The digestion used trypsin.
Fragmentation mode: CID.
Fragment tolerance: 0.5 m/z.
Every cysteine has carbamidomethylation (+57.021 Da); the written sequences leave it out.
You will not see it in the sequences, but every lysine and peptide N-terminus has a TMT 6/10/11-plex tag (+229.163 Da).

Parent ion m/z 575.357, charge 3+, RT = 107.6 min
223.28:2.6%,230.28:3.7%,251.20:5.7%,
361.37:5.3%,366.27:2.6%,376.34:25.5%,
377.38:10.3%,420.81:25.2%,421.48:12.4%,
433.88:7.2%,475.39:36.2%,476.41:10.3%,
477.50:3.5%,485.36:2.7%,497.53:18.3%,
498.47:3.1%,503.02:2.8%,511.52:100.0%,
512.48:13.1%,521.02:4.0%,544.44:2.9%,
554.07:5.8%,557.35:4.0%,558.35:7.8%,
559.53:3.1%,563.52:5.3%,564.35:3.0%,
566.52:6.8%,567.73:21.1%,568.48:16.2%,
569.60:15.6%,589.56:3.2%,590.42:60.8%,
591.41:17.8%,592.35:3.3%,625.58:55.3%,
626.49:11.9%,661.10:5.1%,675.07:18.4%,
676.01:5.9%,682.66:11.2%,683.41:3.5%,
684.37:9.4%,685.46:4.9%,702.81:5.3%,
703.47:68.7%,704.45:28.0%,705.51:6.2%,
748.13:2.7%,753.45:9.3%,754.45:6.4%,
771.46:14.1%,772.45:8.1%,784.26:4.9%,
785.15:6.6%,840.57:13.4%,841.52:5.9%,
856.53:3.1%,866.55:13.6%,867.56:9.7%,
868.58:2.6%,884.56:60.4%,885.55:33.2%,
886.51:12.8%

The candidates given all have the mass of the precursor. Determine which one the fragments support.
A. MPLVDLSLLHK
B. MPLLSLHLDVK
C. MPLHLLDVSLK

B. Matched b and y ion counts: 6 for A, 17 for B and 4 for C.

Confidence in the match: 99%
Assigned peaks: [(361.37, "b1"), (376.34, "y1"), (420.81, "y5²⁺"), (475.39, "y2"), (476.41, "y2 isotope"), (511.52, "b7²⁺"), (521.02, "y7²⁺"), (590.42, "y3"), (591.41, "y3 isotope"), (625.58, "b9²⁺"), (675.07, "b10²⁺"), (682.66, "y10²⁺"), (684.37, "b4"), (703.47, "y4"), (704.45, "y4 isotope"), (753.45, "b5-H2O"), (771.46, "b5"), (772.45, "b5 isotope"), (840.57, "y5"), (841.52, "y5 isotope"), (866.55, "b6-H2O"), (867.56, "b6-H2O isotope"), (884.56, "b6"), (885.55, "b6 isotope")]